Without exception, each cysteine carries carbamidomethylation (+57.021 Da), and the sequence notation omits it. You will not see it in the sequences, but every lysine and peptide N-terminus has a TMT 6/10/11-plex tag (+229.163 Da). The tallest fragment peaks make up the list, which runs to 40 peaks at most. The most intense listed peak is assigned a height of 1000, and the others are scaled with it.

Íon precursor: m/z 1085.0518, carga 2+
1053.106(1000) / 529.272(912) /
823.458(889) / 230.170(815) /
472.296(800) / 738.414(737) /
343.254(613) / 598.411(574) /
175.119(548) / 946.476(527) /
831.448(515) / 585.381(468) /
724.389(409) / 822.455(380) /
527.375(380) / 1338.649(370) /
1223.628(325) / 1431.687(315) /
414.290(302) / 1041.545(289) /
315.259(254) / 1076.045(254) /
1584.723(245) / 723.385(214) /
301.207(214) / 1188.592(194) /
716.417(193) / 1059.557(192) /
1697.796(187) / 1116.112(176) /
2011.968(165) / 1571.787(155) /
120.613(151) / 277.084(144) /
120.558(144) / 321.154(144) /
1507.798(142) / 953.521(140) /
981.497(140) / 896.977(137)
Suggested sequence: LEIMDDLEQDTVSIYR - 99%
Elemental formula: C91[13C]4H154N21[15N]O33S
Precursor mass error: +0.8 ppm
Explained intensity: 55%
Cleavages seen: 10 of 15
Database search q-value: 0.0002
Species: Oceanidesulfovibrio marinus
Precursor neutral mass: 2168.089 Da
Stretches of unproven order: Q9-D10, T11-Y15
Peak assignments: 175.119 is y1; 230.170 is whole tag; 315.259 is a1; 321.154 is y2-NH3; 343.254 is b1; 472.296 is b2; 585.381 is b3; 716.417 is b4; 738.414 is y6; 831.448 is b5; 946.476 is b6; 981.497 is y8; 1041.545 is b7-H2O; 1059.557 is b7; 1076.045 is precursor-H2O++; 1188.592 is b8; 1223.628 is y10; 1338.649 is y11; 1431.687 is b10; 1584.723 is y13; 1697.796 is y14

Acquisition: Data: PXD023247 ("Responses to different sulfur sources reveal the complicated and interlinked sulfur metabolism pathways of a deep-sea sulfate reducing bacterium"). Taxon: Oceanidesulfovibrio marinus. Experimental condition: run type: fraction series; strain: CS1; material: cells. Protein cleavage by trypsin. Acquired on Q Exactive Plus with HCD.